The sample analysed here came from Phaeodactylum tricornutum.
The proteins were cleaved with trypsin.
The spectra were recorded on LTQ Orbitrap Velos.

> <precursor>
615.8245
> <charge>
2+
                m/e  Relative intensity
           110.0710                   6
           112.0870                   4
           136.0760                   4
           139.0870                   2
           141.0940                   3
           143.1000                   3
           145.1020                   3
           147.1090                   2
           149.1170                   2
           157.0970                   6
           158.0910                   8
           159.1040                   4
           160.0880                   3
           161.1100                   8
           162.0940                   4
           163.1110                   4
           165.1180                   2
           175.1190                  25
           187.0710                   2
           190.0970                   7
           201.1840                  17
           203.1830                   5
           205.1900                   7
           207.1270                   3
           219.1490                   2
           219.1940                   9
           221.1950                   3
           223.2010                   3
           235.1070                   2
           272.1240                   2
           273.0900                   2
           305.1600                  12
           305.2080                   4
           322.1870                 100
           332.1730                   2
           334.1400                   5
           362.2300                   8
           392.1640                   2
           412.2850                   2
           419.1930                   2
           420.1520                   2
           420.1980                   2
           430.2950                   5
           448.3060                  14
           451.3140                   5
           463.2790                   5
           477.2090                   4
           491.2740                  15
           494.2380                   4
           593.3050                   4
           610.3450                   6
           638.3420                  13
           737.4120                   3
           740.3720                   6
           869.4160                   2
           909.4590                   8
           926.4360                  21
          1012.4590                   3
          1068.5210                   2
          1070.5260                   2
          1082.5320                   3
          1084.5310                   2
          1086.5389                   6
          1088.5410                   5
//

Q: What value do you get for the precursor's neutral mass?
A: A neutral mass of 1229.634 Da follows from (m/z − 1.00728) × 2.

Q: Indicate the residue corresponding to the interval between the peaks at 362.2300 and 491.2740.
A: The residue matching the gap of 129.0440 is glutamate (E), residue mass 129.0426.

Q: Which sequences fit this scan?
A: [+304.2054]-GEFVGDFR
Estimated confidence: 0.99

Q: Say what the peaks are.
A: 112.0870 = imm. R-NH3; 157.0970 = internal VG; 158.0910 = y(1)-NH3; 175.1190 = y(1); 272.1240 = internal VGD; 305.1600 = y(2)-NH3; 322.1870 = y(2); 362.2300 = b(1); 419.1930 = internal FVGD; 463.2790 = a(2); 477.2090 = y(4)-NH3; 491.2740 = b(2); 494.2380 = y(4); 593.3050 = y(5); 610.3450 = a(3); 638.3420 = b(3); 737.4120 = b(4); 740.3720 = y(6); 869.4160 = y(7); 909.4590 = b(6)